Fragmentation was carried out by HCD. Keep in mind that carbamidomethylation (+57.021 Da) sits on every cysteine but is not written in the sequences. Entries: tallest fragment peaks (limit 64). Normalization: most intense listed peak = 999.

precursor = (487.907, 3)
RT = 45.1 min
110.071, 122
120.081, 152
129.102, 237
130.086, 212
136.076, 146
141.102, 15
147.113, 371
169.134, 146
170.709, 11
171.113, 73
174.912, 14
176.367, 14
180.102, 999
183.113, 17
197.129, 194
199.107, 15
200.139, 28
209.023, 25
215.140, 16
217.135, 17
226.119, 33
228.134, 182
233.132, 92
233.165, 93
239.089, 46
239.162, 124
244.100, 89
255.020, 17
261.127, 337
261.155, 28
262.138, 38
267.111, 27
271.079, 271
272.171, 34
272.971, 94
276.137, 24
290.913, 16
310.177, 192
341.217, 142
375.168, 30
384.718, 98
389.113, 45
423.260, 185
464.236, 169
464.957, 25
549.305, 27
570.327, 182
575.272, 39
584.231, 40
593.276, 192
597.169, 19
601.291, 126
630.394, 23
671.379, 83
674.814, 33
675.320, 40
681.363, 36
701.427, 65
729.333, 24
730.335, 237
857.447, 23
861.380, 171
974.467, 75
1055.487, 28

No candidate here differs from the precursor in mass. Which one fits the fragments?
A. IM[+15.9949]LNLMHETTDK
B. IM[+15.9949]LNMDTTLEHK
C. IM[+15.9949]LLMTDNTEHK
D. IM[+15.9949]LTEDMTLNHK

Option A. Compare the matched b and y ions: 10 for A, 5 for B, 4 for C and 4 for D.

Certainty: high, 99%
What each peak is: imm H 110.071, y1-H2O 129.102, y1-NH3 130.086, y1 147.113, b2-CH4SO 197.129, a2 233.132, b2 261.127, y2 262.138, internal-LNL 341.217, internal-M[+15.9949]LN 375.168, y4 464.236, y5-H2O 575.272, y5 593.276, y10^2+ 601.291, y11^2+ 674.814, y11^2+ M+1 675.320, y6 730.335, y7 861.380, y8 974.467